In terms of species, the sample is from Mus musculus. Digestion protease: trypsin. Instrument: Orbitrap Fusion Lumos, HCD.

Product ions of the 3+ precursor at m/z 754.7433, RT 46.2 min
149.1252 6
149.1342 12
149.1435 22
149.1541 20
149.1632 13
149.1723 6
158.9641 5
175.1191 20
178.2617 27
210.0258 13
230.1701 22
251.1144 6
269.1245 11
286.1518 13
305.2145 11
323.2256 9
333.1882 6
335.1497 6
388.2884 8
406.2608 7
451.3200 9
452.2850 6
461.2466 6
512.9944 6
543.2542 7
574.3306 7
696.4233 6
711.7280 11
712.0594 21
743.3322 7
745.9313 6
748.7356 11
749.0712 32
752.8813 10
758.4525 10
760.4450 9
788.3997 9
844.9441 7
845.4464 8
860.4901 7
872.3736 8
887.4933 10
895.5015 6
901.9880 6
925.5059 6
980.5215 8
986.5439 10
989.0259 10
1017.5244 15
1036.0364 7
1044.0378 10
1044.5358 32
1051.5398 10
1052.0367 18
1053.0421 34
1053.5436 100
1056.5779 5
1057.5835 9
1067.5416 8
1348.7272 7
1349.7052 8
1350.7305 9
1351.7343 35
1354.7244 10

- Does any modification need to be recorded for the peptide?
  Yes. To report: a TMTpro tag on K9.

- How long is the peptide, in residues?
  17 residues in total.

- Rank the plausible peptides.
  ERQEAEEAK[+304.2071]EALLQASR
Reliability: secure
Runners-up: none

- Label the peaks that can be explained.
  175.1191	y1
269.1245	b2-17
286.1518	b2
305.2145	tag ion
333.1882	y3
461.2466	y4
543.2542	b4
574.3306	y5
711.7280	y16^3+
712.0594	y16^3+ M+1
743.3322	b6
748.7356	precursor-18^3+
752.8813	b10^2+
758.4525	y7
760.4450	y11^2+
788.3997	b11^2+
844.9441	b12^2+
845.4464	b12^2+ M+1
860.4901	y13^2+
872.3736	b7
887.4933	y8
980.5215	y15-17^2+
989.0259	y15^2+
1036.0364	b16-17^2+